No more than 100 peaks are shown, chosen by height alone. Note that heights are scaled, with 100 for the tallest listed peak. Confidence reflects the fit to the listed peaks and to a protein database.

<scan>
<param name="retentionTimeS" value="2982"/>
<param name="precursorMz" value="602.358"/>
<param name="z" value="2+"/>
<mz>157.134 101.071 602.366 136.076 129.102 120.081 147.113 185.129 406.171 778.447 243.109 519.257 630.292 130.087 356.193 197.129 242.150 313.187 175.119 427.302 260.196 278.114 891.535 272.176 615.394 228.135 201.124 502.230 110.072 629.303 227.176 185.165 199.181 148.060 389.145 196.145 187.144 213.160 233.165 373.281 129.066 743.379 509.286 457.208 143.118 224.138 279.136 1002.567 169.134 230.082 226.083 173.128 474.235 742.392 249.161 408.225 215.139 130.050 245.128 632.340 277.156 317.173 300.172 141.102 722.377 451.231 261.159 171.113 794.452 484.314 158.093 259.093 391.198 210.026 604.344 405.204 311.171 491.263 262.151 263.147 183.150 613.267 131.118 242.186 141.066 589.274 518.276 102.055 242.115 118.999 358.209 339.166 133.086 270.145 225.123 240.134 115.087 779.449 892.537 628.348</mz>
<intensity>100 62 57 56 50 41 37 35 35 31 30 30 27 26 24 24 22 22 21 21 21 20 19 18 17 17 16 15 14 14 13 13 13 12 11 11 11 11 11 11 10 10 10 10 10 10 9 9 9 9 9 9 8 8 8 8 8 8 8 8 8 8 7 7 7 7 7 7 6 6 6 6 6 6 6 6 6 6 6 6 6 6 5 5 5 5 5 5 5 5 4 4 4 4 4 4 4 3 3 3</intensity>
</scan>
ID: ALQLYNQIIK
Estimated probability: 0.99
Chemical formula: C56H94N14O15
Calculated monoisotopic mass: 1202.7023 Da
Matched intensity: 41%
Bond coverage: 6 of 9
Source protein: Signal recognition particle subunit SRP72 (Srp72, F8VQC1)
Position in protein: 245-254
Termini: one end was not made by the enzyme
Stretches of unproven order: A1-L2, Y5-Q7
Annotation:
ion	m/z
imm Q	101.071
y1-H2O	129.102
y1-NH3	130.087
imm Y	136.076
y1	147.113
a2	157.134
b2	185.129
y2-H2O	242.186
y2	260.196
b3	313.187
internal-NQI	356.193
y3	373.281
internal-LYN	391.198
internal-YNQ	406.171
y4-NH3	484.314
internal-QLYN	519.257
y6	778.447
y6 isotope	779.449
y7	891.535
y7 isotope	892.537
y8-NH3	1002.567

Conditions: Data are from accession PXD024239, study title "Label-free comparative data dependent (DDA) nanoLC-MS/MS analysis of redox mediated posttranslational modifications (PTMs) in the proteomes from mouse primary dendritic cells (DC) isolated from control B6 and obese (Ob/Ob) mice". In terms of species, the sample is from Mus musculus. The protease here was trypsin. Source instrument: Q Exactive HF.